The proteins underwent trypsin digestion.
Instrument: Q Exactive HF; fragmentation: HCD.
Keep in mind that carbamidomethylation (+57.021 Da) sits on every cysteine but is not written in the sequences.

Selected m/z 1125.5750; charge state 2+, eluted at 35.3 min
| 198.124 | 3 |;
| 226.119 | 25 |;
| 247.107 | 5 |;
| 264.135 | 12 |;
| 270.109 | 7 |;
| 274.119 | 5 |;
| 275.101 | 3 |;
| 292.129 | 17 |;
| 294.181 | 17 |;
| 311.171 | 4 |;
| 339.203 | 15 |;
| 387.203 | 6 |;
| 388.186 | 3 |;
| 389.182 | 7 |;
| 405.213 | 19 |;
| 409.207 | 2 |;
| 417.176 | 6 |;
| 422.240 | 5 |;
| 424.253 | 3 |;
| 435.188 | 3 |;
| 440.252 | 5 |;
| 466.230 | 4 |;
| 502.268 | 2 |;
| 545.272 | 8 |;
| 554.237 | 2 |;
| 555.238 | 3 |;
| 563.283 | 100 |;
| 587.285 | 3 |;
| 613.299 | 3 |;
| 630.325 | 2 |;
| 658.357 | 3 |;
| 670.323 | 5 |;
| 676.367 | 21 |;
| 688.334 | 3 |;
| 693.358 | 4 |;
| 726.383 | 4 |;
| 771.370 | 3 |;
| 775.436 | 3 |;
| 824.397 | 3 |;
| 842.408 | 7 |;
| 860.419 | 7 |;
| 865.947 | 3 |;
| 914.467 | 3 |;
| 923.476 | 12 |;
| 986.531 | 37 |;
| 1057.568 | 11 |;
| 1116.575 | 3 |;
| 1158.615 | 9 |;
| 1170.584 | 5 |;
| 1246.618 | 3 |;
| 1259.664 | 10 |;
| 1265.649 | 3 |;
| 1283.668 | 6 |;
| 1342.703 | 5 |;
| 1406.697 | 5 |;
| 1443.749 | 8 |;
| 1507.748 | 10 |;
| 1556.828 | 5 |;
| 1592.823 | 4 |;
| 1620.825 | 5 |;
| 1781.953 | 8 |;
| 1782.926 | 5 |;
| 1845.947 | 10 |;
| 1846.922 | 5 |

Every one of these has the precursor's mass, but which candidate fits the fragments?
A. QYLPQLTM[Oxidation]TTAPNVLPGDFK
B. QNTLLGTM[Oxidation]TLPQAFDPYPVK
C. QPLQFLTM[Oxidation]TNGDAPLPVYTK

The answer is QYLPQLTM[Oxidation]TTAPNVLPGDFK, option A.

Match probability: 99%
Ion assignments: 563.283 y5+; 986.531 y9+; 226.119 int. PQ; 676.367 y6+; 405.213 b3+; 292.129 b2+; 294.181 y2+; 339.203 int. LPQ; 264.135 a2+; 923.476 y17++; 1057.568 y10+; 1507.748 y14+; 1845.947 y17+; 1259.664 y12+; 1158.615 y11+; 1781.953 y17-CH4SO+; 1443.749 y14-CH4SO+; 545.272 y5-H2O+; 270.109 int. PGD; 417.176 int. PGDF; 387.203 b3-H2O+; 440.252 int. PQLT; 1406.697 y13+; 1620.825 y15+; 274.119 b2-H2O+; 1556.828 y15-CH4SO+; 1342.703 y13-CH4SO+; 726.383 b6-NH3+; 311.171 int. PNV; 466.230 y4+; 613.299 b5-NH3+; 587.285 int. PQLTM[Oxidation]; 424.253 int. PNVL; 388.186 b3-NH3+; 688.334 int. PQLTM[Oxidation]T; 198.124 int. PQ-CO; 775.436 y7+; 275.101 b2-NH3+; 1116.575 p-H2O++; 1246.618 b11-H2O+; 658.357 y6-H2O+; 865.947 y16-H2O++; 914.467 y17-H2O++; 502.268 b4+; 630.325 b5+; 409.207 y3+